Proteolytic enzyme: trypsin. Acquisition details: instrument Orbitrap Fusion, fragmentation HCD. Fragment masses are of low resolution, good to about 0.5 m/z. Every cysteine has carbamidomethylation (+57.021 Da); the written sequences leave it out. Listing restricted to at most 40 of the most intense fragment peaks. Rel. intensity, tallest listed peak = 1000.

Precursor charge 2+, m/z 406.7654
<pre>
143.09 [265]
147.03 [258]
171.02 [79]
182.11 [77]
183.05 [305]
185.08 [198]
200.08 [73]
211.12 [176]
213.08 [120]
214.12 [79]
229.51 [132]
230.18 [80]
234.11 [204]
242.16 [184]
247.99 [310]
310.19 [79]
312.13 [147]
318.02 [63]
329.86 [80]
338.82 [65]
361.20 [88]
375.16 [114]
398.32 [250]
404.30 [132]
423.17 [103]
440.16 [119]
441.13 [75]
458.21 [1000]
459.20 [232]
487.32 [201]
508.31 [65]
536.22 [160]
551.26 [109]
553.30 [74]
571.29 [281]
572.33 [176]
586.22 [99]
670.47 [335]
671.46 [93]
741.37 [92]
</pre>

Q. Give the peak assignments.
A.
- y1 +K, 147.03
- y2 +T, 247.99
- y3 +L, 361.20
- y4 +P, 458.21
- y4++, 229.51
- y5 +L, 571.29
- y6 +V, 670.47
- y7 +A, 741.37
- b2 +AA, 143.09
- b3 +V, 242.16
- y4-H2O, 440.16
- y5-H2O, 553.30
- y4 isotope, 459.20
- y6 isotope, 671.46

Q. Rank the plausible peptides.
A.
#1 AAVLPLTK [99%]

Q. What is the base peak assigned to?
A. For m/z 458.21, the assignment is y4: the last 4 residues (PLTK), charge 1+.

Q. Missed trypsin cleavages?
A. None were missed.

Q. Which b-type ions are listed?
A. b2 and b3.

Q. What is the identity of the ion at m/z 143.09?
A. The peak at m/z 143.09 is the ion b2, which here means the first 2 residues (AA), charge 1+.